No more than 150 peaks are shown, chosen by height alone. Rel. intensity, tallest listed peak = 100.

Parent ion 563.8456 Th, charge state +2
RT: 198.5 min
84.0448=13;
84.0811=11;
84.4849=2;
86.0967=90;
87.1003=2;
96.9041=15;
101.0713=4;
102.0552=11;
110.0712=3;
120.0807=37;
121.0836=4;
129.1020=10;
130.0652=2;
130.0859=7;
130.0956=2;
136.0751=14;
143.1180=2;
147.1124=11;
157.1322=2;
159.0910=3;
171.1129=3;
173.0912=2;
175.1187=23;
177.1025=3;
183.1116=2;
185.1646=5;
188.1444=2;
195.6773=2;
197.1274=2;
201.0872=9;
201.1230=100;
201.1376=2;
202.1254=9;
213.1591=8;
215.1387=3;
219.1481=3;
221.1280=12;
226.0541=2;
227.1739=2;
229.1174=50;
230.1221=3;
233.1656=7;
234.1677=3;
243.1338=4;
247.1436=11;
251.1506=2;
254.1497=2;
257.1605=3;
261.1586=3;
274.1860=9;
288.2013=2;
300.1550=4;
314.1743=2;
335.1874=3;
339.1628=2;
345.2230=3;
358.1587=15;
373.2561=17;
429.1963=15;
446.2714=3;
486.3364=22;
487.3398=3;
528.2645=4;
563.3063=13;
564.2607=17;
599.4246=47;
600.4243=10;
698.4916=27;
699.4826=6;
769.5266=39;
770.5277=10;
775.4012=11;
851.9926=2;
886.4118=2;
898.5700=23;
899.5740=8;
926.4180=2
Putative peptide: no reliable match
Precursor neutral mass: 1125.677 Da

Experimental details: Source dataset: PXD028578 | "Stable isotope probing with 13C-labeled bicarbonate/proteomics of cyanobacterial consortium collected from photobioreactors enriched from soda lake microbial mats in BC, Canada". Source species: Phormidium sp. OSCR. The sample: material: cell pellet; treatment: 13C-bicarbonate (2% 13C); setting: stirred photobioreactor, 16:8 h light:dark. Peptides were generated by digestion with trypsin. Fragmentation by HCD; spectra measured on Q Exactive.